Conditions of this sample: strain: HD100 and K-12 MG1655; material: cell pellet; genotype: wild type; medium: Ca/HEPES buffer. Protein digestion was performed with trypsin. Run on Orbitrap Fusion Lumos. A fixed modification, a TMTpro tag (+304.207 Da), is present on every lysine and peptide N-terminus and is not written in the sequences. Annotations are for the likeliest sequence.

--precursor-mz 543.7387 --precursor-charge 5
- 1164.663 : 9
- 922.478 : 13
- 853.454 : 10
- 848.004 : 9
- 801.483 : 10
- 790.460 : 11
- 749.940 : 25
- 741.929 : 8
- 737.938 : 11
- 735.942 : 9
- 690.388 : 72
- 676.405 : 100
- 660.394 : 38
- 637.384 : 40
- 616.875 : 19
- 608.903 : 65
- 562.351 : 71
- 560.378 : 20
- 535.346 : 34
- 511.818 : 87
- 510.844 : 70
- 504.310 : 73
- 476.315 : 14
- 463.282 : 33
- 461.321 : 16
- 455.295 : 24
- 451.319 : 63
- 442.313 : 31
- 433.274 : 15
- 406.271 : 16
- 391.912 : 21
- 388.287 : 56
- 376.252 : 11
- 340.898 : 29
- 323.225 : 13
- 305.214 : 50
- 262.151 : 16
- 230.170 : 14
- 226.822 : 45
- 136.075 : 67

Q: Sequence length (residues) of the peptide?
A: The peptide is 13 residues long.

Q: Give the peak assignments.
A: 451.319 [y1 +K], 442.313 [y2^2 +K], 510.844 [y3^2 +H], 340.898 [y3^3], 560.378 [y4^2 +V], 608.903 [y5^2 +P], 406.271 [y5^3], 455.295 [y6^3 +F], 463.282 [b2 +SA], 562.351 [b3 +V], 676.405 [b7^2], 749.940 [b8^2 +F], 848.004 [b10^2 +PV], 790.460 [int(LEKD)], 305.214 [cleaved tag]

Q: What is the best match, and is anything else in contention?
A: SAVLEKDFPVHKK
Probability correct: 0.99
Probable second peptide in the scan: AGAWYSYKGEK (4+), giving 433.274 [b2], 504.310 [b3], 637.384 [y3], 690.388 [b4], 853.454 [b5]